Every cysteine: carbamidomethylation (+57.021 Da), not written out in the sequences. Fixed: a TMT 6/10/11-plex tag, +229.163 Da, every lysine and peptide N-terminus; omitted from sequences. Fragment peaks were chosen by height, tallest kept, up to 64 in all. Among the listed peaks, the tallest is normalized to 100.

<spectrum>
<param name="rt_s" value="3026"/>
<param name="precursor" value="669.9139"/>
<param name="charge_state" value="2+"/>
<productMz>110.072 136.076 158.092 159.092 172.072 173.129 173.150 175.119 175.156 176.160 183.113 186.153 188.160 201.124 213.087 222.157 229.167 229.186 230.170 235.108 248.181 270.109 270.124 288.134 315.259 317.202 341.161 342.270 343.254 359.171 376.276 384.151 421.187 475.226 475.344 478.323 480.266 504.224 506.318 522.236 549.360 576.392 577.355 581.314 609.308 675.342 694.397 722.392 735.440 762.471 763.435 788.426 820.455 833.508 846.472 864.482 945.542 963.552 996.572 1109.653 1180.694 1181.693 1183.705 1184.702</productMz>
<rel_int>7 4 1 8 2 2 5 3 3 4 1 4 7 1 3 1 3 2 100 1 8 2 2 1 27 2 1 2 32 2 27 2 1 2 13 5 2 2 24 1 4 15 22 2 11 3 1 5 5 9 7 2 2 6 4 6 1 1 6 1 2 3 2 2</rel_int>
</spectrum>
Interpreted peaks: 376.276 [y1 +K]; 475.344 [y2 +V]; 576.392 [y3 +T]; 762.471 [y4 +W]; 833.508 [y5 +A]; 996.572 [y6 +Y]; 343.254 [b1 +I]; 506.318 [b2 +Y]; 577.355 [b3 +A]; 763.435 [b4 +W]; 864.482 [b5 +T]; 963.552 [b6 +V]; 846.472 [b5-H2O]; 945.542 [b6-H2O]; 315.259 [a1]; 478.323 [a2]; 549.360 [a3]; 735.440 [a4]; 173.129 [internal TV-CO]; 183.113 [internal TV-H2O]; 201.124 [internal TV]; 235.108 [internal YA]; 270.124 [internal WT-H2O]; 288.134 [internal WT]; 341.161 [internal AWT-H2O]; 359.171 [internal AWT]; 421.187 [internal YAW]; 522.236 [internal YAWT]; 136.076 [imm. Y]; 159.092 [imm. W]; 230.170 [cleaved tag]
Proposed sequence: IYAWTVK
Posterior probability: 0.99
Modified residues: only the fixed ones
Chemical formula: C60[13C]8H105N11[15N]2O14
Calculated monoisotopic mass: 1337.8113 Da
Matched intensity: 76%
Measured neutral mass: 1337.813 Da

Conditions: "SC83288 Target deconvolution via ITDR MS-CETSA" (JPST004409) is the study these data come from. This one is from Plasmodium falciparum. Proteolytic enzyme: trypsin. Instrument = Q Exactive; fragmentation = HCD.